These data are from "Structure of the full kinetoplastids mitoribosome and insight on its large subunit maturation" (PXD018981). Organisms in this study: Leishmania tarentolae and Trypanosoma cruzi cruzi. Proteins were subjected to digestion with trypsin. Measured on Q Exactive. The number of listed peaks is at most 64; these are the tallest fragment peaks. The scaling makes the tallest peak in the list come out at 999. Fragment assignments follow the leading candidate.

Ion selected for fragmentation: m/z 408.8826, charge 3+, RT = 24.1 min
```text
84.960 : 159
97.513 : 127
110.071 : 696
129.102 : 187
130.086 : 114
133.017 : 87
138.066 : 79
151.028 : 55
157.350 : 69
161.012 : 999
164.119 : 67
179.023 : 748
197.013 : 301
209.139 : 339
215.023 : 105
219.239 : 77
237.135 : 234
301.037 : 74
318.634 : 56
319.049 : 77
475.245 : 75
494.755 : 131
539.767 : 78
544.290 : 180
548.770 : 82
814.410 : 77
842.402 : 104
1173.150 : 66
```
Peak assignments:
- 494.755: y8^2+
- 544.290: y9^2+ +V
- 237.135: b2 +HV
- 475.245: b8^2+
- 539.767: b9^2+ +E
- 129.102: y1-H2O
- 130.086: y1-NH3
- 209.139: a2
- 110.071: Imm-H
Peptide candidates:
- HVEALRENEK | 90%
Elemental formula: C51H85N17O18 | Calculated monoisotopic mass: 1223.6258 Da | Matched intensity: 37% | Bond coverage: 4 of 9 | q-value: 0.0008 | Order not shown by the fragments: E3-N8